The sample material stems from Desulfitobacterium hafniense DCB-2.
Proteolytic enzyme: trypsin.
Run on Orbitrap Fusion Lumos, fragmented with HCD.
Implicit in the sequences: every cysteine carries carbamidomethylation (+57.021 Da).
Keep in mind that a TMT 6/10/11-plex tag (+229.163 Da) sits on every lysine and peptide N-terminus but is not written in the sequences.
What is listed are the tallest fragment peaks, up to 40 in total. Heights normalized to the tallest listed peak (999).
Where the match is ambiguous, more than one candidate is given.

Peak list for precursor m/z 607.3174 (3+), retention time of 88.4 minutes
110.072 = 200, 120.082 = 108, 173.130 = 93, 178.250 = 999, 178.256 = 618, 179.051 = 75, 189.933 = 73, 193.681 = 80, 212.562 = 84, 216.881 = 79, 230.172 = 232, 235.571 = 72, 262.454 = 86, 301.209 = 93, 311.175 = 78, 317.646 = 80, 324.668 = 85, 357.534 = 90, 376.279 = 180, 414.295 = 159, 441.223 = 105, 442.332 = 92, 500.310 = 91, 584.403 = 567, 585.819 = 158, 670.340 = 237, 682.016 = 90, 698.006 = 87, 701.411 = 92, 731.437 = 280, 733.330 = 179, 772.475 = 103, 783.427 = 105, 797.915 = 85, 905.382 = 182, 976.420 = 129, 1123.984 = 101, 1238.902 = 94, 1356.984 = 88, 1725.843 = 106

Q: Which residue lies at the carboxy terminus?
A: Arginine, written R.

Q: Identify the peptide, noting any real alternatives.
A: AILGM(+15.99)LAGDYEHER
How sure: near certain, 99%
Alternative assignments: -

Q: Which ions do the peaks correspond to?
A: {"imm. H": 110.07, "tag ion": 230.17, "b1": 301.21, "b2": 414.30, "y3": 441.22, "b4": 584.40, "b5": 731.44, "y5": 733.33, "y7": 905.38, "y8": 976.42}